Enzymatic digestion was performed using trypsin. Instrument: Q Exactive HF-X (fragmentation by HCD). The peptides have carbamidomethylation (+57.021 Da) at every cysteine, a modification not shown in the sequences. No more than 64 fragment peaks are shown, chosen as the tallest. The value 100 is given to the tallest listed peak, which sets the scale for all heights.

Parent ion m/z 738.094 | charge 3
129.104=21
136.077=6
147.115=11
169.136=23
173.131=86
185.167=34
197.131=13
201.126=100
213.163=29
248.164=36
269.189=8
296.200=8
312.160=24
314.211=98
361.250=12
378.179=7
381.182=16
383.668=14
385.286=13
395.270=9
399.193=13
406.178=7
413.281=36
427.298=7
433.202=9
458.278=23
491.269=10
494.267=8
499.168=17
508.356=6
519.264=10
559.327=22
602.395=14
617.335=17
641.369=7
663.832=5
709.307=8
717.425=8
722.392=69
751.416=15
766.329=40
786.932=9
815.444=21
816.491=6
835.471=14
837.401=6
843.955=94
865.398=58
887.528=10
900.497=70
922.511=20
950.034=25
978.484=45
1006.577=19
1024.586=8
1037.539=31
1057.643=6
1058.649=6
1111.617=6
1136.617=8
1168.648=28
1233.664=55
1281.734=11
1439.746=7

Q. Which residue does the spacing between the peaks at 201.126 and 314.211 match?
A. The spacing comes out at 113.085. That corresponds to leucine or isoleucine (L/I), residue mass 113.084.

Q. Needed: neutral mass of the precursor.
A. M = (m/z − 1.00728) × 3 = 2211.260 Da.

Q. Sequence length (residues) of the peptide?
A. The peptide is 22 residues long.

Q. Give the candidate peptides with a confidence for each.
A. TVLVLGGAGYIGSHAVDQLITK
Probability: 99%

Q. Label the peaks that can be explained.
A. 147.115 y1, 248.164 y2, 361.250 y3, 602.395 y5, 717.425 y6, 816.491 y7, 887.528 y8, 1024.586 y9, 1111.617 y10, 1168.648 y11, 1281.734 y12, 641.369 y12^2+, 751.416 y14^2+, 786.932 y15^2+, 815.444 y16^2+, 843.955 y17^2+, 900.497 y18^2+, 950.034 y19^2+, 1006.577 y20^2+, 201.126 b2, 314.211 b3, 413.281 b4, 129.104 y1-H2O, 296.200 b3-H2O, 395.270 b4-H2O, 508.356 b5-H2O, 173.131 a2, 385.286 a4, 185.167 int. VL-CO, 213.163 int. VL, 136.077 imm(Y)

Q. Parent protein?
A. UDP-glucose 4-epimerase (galE, A0AAW9JYU7, Carnobacterium maltaromaticum), residues 2 to 23.

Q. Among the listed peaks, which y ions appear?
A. y1, y2, y3, y5, y6, y7, y8, y9, y10, y11, y12, y14, y15, y16, y17, y18, y19 and y20.